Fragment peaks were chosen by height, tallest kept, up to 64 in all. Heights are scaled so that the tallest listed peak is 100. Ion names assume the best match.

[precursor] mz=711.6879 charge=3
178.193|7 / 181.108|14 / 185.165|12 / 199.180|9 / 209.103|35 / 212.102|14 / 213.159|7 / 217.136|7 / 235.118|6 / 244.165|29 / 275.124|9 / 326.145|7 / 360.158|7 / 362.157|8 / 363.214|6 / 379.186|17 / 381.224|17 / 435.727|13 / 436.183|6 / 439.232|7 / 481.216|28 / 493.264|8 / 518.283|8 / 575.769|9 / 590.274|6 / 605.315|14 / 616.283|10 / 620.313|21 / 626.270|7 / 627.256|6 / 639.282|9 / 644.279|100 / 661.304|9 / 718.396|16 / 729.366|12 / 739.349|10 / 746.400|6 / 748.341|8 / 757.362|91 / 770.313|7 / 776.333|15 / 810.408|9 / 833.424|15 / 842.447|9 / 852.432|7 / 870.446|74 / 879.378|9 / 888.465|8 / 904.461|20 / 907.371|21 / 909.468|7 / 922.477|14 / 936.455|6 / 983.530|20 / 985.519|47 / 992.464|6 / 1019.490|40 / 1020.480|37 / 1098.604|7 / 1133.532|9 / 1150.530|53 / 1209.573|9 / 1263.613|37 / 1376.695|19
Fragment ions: 244.165 y2 +PK, 381.224 y3 +H, 518.283 y4 +H, 605.315 y5 +S, 718.396 y6 +L, 833.424 y7 +D, 904.461 y8 +A, 1019.490 y9 +D, 1150.530 y10 +M, 575.769 y10++, 1263.613 y11 +I, 1376.695 y12 +I, 209.103 b2 +HA, 481.216 b5 +TGN, 644.279 b6 +Y, 757.362 b7 +I, 379.186 b7++, 870.446 b8 +I, 435.727 b8++, 983.530 b9 +I, 363.214 y3-H2O, 626.270 b6-H2O, 627.256 b6-NH3, 739.349 b7-H2O, 852.432 b8-H2O, 181.108 a2, 616.283 a6, 729.366 a7, 842.447 a8, 235.118 int HP, 275.124 int HH, 360.158 int IMD, 362.157 int SHH, 436.183 int TGNY
Best hit: HATGNYIIIMDADLSHHPK
Conf.: 0.99
Mods: none
Elemental formula: C94H145N27O28S
Theoretical neutral mass: 2132.0473 Da
Mass error: -2.5 ppm
Intensity explained: 69%
Backbone bonds with an ion: 14 of 18
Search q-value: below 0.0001
Taxon: Homo sapiens
Observed mass: 2132.042 Da
Residues the ladder does not order: H1-A2, T3-N5, P18-K19

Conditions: Organism: Homo sapiens. Experimental condition: material: retinal pigment epithelium, organelle-enriched fraction; clinical group: early AMD (Minnesota Grading System stage 2). enzyme=trypsin. The mass spectrometer was Orbitrap Fusion Lumos.